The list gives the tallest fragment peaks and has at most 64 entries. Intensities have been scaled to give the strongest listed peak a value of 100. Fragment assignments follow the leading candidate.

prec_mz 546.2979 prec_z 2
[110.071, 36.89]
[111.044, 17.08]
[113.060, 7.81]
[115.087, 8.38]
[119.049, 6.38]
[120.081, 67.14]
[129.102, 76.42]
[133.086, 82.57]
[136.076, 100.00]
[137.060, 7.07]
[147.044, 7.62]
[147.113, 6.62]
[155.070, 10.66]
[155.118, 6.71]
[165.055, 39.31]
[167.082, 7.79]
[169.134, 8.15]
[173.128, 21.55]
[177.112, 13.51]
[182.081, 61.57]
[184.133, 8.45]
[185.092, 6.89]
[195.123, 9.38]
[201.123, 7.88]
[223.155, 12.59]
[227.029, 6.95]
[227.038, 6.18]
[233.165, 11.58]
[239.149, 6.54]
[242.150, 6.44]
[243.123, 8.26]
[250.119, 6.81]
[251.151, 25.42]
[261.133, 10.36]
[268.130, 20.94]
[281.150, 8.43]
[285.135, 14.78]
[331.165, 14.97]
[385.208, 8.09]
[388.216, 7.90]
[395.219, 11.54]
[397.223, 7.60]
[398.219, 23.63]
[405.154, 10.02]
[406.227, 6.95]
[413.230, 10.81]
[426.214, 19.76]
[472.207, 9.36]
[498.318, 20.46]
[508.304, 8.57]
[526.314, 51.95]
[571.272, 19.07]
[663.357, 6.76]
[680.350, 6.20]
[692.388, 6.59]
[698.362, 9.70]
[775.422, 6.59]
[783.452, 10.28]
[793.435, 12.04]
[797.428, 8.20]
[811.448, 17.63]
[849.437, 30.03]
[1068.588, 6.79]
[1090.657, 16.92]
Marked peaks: 182.081 y1 +Y | 281.150 y2 +V | 413.230 b3 +KFH | 526.314 b4 +I | 811.448 b7 +PST | 406.227 b7^2+ | 395.219 b3-H2O | 508.304 b4-H2O | 692.388 b6-H2O | 793.435 b7-H2O | 397.223 b7-H2O^2+ | 498.318 a4 | 783.452 a7 | 385.208 int. PSTV | 398.219 int. FHI | 110.071 Imm-H | 120.081 Imm-F | 136.076 Imm-Y
Candidate: KFHIPSTVY
Confidence: 0.99
Mods: none | Formula: C53H78N12O13 | Theoretical neutral mass: 1090.5811 Da | Precursor error: +0.1 ppm | Bond coverage: 4 of 8 | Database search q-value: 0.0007 | Neutral mass: 1090.581 Da | Order not shown by the fragments: K1-H3, P5-T7

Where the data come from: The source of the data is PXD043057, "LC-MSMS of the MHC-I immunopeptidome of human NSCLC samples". The sample derives from Homo sapiens. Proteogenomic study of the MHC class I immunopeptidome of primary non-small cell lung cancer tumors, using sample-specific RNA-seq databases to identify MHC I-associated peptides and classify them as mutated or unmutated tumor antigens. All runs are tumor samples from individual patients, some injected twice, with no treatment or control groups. Recorded for this sample: material: lung tumor tissue; clinical group: non-small cell lung carcinoma; extract: MHC class I immunoprecipitation (W6/32), eluted peptides. Undigested sample; no protease applied. For these measurements the instrument was orbitrap.